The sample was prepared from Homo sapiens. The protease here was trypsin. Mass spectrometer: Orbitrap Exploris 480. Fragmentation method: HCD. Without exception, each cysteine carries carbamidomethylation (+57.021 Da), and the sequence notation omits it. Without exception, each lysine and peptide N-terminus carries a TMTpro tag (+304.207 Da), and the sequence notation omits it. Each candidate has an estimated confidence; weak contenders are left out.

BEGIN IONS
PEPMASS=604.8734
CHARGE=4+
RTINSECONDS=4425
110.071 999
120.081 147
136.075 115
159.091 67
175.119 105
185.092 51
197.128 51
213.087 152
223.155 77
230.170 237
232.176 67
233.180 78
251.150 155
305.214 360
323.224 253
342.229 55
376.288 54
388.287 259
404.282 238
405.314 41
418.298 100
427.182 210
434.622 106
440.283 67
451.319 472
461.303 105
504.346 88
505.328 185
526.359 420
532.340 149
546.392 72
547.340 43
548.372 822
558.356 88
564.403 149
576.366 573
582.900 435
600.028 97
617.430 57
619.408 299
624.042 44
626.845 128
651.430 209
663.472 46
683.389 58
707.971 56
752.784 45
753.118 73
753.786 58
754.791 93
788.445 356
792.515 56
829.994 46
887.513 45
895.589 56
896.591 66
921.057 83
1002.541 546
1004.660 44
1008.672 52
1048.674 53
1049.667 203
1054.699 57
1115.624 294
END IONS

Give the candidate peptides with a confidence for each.
VTAPDVDLHLKAPK
Confidence: firm, 99%

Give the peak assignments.
110.071	immonium H
185.092	int PD-CO
213.087	int PD
223.155	int LH-CO
251.150	int LH
305.214	cleaved tag
376.288	a1
404.282	b1
427.182	int PDVD
434.622	y6^3+
451.319	y1
504.346	int KA
505.328	b2
526.359	y4^2+
546.392	int LK
548.372	y2
558.356	b3-H2O
576.366	b3
582.900	y5^2+
600.028	b11^3+
617.430	int LKA
619.408	y3
626.845	b9^2+
651.430	y6^2+
683.389	b10^2+
707.971	y7^2+
788.445	b5
887.513	b6
921.057	y11^2+
1002.541	b7
1115.624	b8

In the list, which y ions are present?
y1, y2, y3, y4, y5, y6, y7 and y11.